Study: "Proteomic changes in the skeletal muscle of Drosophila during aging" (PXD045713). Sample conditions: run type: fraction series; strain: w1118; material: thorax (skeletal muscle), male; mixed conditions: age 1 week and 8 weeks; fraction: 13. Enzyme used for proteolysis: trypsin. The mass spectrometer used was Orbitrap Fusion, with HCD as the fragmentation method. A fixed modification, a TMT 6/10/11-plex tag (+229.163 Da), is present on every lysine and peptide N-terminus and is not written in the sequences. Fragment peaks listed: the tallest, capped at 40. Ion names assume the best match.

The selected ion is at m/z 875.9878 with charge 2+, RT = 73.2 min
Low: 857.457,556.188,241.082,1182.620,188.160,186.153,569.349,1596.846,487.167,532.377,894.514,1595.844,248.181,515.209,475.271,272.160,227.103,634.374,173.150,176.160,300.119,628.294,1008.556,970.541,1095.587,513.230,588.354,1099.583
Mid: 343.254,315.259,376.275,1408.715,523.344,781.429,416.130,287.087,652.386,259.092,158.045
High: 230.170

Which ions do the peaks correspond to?
376.275 y1 | 523.344 y2 | 652.386 y3 | 781.429 y4 | 894.514 y5 | 1008.556 y6 | 1095.587 y7 | 1182.620 y8 | 1408.715 y10 | 343.254 b1 | 569.349 b3 | 857.457 b6 | 970.541 b7 | 1099.583 b8 | 634.374 y3-H2O | 315.259 a1 | 227.103 internal PE | 241.082 internal EE-H2O | 259.092 internal EE | 515.209 internal PESSN | 628.294 internal PESSNI | 230.170 whole tag

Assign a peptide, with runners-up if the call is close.
LPESSNIEEFK 99%

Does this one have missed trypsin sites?
The peptide contains none.